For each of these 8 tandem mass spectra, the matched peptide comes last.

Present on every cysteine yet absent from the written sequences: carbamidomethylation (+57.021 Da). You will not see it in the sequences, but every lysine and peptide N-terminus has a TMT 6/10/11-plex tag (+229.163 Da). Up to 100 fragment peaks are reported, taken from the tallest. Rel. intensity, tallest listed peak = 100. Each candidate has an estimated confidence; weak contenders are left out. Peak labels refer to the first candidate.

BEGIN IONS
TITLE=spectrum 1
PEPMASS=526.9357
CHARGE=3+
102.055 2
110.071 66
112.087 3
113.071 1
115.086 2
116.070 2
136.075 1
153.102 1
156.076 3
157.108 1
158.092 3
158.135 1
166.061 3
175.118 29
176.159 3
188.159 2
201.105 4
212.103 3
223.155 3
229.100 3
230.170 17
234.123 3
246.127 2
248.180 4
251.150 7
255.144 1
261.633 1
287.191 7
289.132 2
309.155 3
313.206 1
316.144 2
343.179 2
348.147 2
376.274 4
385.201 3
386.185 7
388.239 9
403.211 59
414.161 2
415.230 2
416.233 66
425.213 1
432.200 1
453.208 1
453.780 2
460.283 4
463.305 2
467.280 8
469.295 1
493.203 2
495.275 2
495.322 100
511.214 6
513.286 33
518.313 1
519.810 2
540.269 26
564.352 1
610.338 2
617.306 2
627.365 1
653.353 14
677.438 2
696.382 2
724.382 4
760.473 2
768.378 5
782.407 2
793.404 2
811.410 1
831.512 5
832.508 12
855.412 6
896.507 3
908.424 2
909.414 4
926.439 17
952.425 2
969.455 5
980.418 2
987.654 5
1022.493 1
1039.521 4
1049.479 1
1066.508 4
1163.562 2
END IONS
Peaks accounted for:
102.06 imm. E
110.07 imm. H
112.09 imm. R-NH3
157.11 y1-H2O
158.09 y1-NH3
175.12 y1
201.11 int PM-CO
212.10 int PN
223.16 int LH-CO
229.10 int PM
230.17 cleaved tag
251.15 int LH
287.19 b1
289.13 y2-NH3
309.16 int PPN
385.20 y3-H2O
386.19 y3-NH3
388.24 a2
403.21 y3
414.16 int PNSD
416.23 b2
453.21 int SDLH
495.28 b3-H2O
511.21 int PPNSD
513.29 b3
540.27 y4
610.34 b4
653.35 y5
696.38 a5
724.38 b5
768.38 y6
793.40 b6-H2O
811.41 b6
855.41 y7
908.42 b7-H2O
909.41 b7-NH3
926.44 b7
952.43 y8-NH3
969.46 y8
1022.49 b8-NH3
1039.52 b8
1049.48 y9-NH3
1066.51 y9
1163.56 y10
Peptide call: GEPPNSDLHPMR
Chance of being right: 99%
PTMs: only the fixed ones; Intensity explained: 68%; Residues whose order the peaks leave open: P10-M11

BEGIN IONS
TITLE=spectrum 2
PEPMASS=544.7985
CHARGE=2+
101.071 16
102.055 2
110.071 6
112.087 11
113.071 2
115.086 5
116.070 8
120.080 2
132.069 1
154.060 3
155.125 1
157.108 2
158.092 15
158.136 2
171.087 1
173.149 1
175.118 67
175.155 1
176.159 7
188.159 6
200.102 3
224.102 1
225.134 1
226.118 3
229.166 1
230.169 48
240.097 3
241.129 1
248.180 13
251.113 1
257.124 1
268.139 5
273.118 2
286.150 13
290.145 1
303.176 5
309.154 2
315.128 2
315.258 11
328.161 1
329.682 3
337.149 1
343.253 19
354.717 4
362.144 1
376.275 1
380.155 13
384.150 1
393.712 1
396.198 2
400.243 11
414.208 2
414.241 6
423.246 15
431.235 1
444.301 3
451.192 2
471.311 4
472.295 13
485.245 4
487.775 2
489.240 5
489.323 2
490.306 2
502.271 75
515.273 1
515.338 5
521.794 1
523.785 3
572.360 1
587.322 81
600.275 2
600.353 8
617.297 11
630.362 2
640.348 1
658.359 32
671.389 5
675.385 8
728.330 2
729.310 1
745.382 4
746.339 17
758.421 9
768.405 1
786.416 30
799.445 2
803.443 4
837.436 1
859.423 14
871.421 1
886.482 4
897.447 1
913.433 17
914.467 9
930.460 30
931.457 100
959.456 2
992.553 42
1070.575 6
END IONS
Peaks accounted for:
101.07 imm. Q
102.06 imm. E
112.09 imm. R-NH3
157.11 y1-H2O
158.09 y1-NH3
175.12 y1
200.10 int AQ
230.17 cleaved tag
257.12 int QQ
286.15 y2-NH3
303.18 y2
309.15 y5 2+
315.13 int DAQ
315.26 a1
328.16 int AQQ
343.25 b1
414.21 y3-NH3
431.24 y3
444.30 a2
472.30 b2
485.25 y4-NH3
502.27 y4
587.32 b3
600.28 y5-NH3
617.30 y5
630.36 a4
640.35 b4-H2O
658.36 b4
728.33 y6-H2O
729.31 y6-NH3
746.34 y6
758.42 a5
768.41 b5-H2O
786.42 b5
886.48 a6
897.45 b6-NH3
914.47 b6
Peptide call: LEDAQQR
Chance of being right: 99%
PTMs: only the fixed ones; Intensity explained: 56%; Residues whose order the peaks leave open: none

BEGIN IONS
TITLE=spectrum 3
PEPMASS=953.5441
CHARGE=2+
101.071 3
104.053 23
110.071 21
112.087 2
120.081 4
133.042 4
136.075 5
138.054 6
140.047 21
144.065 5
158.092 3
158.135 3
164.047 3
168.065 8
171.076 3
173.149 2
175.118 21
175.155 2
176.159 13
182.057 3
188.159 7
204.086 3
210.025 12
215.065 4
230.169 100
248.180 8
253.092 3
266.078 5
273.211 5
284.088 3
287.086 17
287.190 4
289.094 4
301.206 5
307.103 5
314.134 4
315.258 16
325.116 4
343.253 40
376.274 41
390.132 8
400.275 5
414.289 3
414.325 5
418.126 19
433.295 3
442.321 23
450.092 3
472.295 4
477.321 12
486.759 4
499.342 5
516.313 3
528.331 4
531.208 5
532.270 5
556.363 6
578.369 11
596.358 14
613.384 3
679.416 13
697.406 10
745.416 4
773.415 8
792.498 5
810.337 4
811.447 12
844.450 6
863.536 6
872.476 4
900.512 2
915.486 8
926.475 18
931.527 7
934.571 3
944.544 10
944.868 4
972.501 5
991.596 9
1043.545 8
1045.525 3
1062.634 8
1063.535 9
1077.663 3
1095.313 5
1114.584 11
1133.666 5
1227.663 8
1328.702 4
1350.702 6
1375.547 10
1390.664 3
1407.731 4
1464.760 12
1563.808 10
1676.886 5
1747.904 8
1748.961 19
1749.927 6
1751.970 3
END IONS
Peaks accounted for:
133.04 imm. C(cam)
230.17 cleaved tag
289.09 int GCA
315.26 a1
343.25 b1
376.27 y1
414.33 a2
442.32 b2
477.32 y2
499.34 b3
556.36 b4
578.37 y3
613.38 b5
679.42 y4
745.42 a6
773.42 b6
792.50 y5
844.45 b7
863.54 y6
915.49 b8
934.57 y7
944.54 precursor-H2O 2+
972.50 b9
991.60 y8
1043.55 b10
1062.63 y9
1114.58 b11
1133.67 y10
1227.66 b12
1328.70 b13
1407.73 y13
1464.76 y14
Peptide call: LVGGGCAAGAALTTTK
Chance of being right: 99%
PTMs: only the fixed ones; Intensity explained: 46%; Residues whose order the peaks leave open: none

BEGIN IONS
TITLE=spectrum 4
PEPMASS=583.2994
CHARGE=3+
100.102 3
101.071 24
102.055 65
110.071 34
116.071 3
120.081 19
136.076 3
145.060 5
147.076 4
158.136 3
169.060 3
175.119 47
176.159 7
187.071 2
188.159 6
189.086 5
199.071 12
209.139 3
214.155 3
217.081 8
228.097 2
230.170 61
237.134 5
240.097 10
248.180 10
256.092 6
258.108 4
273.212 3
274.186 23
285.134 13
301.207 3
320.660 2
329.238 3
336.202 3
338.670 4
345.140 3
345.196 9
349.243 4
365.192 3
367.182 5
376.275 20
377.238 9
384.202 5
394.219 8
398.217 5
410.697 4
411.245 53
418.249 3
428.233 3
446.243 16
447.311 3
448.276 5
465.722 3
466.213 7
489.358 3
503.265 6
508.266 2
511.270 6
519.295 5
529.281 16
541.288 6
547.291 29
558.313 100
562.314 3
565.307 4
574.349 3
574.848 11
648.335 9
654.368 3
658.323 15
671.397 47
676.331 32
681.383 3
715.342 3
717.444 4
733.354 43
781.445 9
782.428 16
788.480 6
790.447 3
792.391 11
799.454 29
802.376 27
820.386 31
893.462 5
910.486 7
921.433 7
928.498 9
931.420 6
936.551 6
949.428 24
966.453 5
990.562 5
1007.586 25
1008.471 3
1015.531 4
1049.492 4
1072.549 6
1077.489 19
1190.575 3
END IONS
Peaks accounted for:
101.07 imm. Q
102.06 imm. E
110.07 imm. H
120.08 imm. F
145.06 int GS
169.06 int EG-H2O
175.12 y1
187.07 int EG
189.09 int SE-CO
199.07 int SE-H2O
209.14 int HV-CO
217.08 int SE
230.17 cleaved tag
237.13 int HV
240.10 int EQ-H2O
258.11 int EQ
274.19 y2
285.13 int FH
336.20 y5 2+
345.14 int SEQ
345.20 b1
384.20 int FHV
394.22 y3-NH3
398.22 int IFH
411.25 y3
418.25 a2
428.23 b2-H2O
446.24 b2
508.27 y8 2+
519.30 a3
529.28 b3-H2O
541.29 y4-NH3
547.29 b3
558.31 y4
648.34 a4
654.37 y5-NH3
658.32 b4-H2O
671.40 y5
676.33 b4
715.34 b5-H2O
733.35 b5
782.43 y6-NH3
792.39 a6
799.45 y6
802.38 b6-H2O
820.39 b6
910.49 y7-H2O
921.43 a7
928.50 y7
931.42 b7-H2O
949.43 b7
1015.53 y8
1049.49 a8
1072.55 y9
1077.49 b8
1190.58 b9
Peptide call: DTTEGSEQIFHVR
Chance of being right: 99%
PTMs: only the fixed ones; Intensity explained: 80%; Residues whose order the peaks leave open: none

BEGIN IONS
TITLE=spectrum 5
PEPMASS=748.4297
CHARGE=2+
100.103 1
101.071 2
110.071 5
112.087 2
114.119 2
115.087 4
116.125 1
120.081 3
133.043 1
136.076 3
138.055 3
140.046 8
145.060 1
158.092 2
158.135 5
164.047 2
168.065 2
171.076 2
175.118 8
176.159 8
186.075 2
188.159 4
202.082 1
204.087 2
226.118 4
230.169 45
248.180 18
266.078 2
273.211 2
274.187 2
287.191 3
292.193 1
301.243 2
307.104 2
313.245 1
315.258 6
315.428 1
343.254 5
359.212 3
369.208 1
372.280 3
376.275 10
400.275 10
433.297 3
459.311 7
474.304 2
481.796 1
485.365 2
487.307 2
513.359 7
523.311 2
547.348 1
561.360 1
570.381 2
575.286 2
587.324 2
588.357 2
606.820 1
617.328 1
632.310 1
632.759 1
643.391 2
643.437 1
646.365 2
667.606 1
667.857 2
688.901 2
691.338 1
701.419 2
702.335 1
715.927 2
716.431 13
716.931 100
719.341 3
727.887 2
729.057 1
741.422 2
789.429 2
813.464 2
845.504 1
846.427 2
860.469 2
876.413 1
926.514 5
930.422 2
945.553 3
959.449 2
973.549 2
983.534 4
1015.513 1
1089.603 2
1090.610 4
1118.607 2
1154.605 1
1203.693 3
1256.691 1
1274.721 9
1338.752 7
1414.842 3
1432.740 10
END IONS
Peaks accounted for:
230.17 cleaved tag
315.26 a1
343.25 b1
372.28 a2
376.28 y1
400.28 b2
459.31 a3
487.31 b3
523.31 y2
588.36 b4
643.44 y4-CH4SO
716.43 precursor-CH4SO 2+
789.43 b6
860.47 b7
945.55 a8
973.55 b8
1089.60 y9-CH4SO
Peptide call: IGSTSNAIM(+15.99)K
Chance of being right: 90%
PTMs: oxidation on M9; Intensity explained: 26%; Residues whose order the peaks leave open: S5-N6

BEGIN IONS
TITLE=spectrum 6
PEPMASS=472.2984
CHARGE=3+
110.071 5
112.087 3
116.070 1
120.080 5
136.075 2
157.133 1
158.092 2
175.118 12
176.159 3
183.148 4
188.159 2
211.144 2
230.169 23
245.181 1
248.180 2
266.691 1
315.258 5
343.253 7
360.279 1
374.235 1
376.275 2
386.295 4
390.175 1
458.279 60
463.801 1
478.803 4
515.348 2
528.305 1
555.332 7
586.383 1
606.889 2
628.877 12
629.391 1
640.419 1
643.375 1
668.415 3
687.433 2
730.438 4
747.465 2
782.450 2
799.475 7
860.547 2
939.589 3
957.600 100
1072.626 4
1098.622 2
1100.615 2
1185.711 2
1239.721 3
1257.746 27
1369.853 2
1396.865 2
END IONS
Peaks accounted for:
112.09 imm. R-NH3
158.09 y1-NH3
175.12 y1
183.15 int PL-CO
211.14 int PL
230.17 cleaved tag
266.69 y2 2+
315.26 a1
343.25 b1
374.24 y4 2+
458.28 b2
515.35 y2-NH3
528.31 y7-NH3 2+
555.33 b3
629.39 y3-NH3
640.42 a4
668.42 b4
730.44 y4-NH3
747.47 y4
860.55 y5
939.59 y6-H2O
957.60 y6
1072.63 y7
Peptide call: IDPLTNKR
Chance of being right: 99%
PTMs: only the fixed ones; Intensity explained: 71%; Residues whose order the peaks leave open: T5-N6

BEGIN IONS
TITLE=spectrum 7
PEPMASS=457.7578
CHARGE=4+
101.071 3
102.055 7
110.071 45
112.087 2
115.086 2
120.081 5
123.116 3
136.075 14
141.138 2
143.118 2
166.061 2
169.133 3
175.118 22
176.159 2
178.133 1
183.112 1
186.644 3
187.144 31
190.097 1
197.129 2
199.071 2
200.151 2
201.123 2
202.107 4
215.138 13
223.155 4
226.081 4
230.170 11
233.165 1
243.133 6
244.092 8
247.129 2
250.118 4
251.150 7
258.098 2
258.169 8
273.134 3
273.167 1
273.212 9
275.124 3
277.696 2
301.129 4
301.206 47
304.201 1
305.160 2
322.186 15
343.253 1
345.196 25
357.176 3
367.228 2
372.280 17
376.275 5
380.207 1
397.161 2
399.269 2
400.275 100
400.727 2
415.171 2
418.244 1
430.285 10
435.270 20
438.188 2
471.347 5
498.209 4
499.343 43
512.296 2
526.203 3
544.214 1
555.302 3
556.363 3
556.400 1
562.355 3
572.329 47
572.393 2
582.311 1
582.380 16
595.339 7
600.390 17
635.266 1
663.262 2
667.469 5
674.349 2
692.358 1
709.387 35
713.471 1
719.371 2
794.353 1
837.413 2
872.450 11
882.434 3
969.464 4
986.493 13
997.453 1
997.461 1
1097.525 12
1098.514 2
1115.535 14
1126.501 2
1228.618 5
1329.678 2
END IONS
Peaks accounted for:
102.06 imm. E
110.07 imm. H
112.09 imm. R-NH3
120.08 imm. F
136.08 imm. Y
175.12 y1
183.11 int VT-H2O
187.14 int TL-CO
197.13 int TL-H2O
201.12 int VT
215.14 int TL
223.16 int HL-CO
226.08 int EN-H2O
230.17 cleaved tag
243.13 int LE
244.09 int EN
247.13 int HH-CO
251.15 int HL
273.13 int YH-CO
273.21 a1
275.12 int HH
301.13 int YH
301.21 b1
305.16 y2-NH3
322.19 y2
357.18 int LEN
372.28 a2
400.28 b2
415.17 int NYH
418.24 y3-NH3
435.27 y3
438.19 int YHH
471.35 a3
499.34 b3
544.21 int ENYH
555.30 y4-NH3
572.33 y4
572.39 a4
582.38 b4-H2O
600.39 b4
692.36 y5-NH3
709.39 y5
713.47 b5
872.45 y6
969.46 y7-NH3
986.49 y7
1097.53 y8-H2O
1098.51 y8-NH3
1115.54 y8
1228.62 y9
1329.68 y10
Peptide call: AVVTLENYHHLFR
Chance of being right: 99%
PTMs: only the fixed ones; Intensity explained: 81%; Residues whose order the peaks leave open: none

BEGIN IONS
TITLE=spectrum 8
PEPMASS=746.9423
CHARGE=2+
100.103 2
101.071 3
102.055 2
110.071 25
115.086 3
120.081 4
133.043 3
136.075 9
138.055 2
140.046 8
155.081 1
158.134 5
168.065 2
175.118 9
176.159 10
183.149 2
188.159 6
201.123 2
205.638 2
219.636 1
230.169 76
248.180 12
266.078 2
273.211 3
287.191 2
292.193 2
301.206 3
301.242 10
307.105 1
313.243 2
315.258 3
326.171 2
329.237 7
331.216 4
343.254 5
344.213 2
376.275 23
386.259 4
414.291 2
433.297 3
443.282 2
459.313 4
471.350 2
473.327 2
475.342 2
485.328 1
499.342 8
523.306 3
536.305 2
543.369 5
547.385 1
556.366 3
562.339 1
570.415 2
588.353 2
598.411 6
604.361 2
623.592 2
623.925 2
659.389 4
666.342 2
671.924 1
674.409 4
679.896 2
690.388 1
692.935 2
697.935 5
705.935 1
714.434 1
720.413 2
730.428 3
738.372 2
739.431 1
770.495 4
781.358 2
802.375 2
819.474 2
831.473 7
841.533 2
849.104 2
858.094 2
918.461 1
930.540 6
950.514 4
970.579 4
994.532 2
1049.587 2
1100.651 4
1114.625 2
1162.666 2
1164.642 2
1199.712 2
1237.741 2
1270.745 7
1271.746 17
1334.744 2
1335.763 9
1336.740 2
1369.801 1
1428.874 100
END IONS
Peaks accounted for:
102.06 imm. E
230.17 cleaved tag
301.24 a1
329.24 b1
376.28 y1
386.26 b2
459.31 y2-CH4SO
471.35 a3
499.34 b3
523.31 y2
570.42 a4
588.35 y3-CH4SO
598.41 b4
659.39 y4-CH4SO
730.43 y5-CH4SO
770.50 b6
831.47 y6-CH4SO
841.53 b7
930.54 y7-CH4SO
970.58 b8
994.53 y7
1100.65 y9-CH4SO
1164.64 y9
Peptide call: VGLVTAAEM(+15.99)K
Chance of being right: 90%
PTMs: oxidation on M9; Intensity explained: 34%; Residues whose order the peaks leave open: T5-A6

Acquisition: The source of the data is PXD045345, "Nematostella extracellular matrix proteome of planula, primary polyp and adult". Taxonomy: Nematostella vectensis. Digestion was done with trypsin. Acquisition instrument: Q Exactive.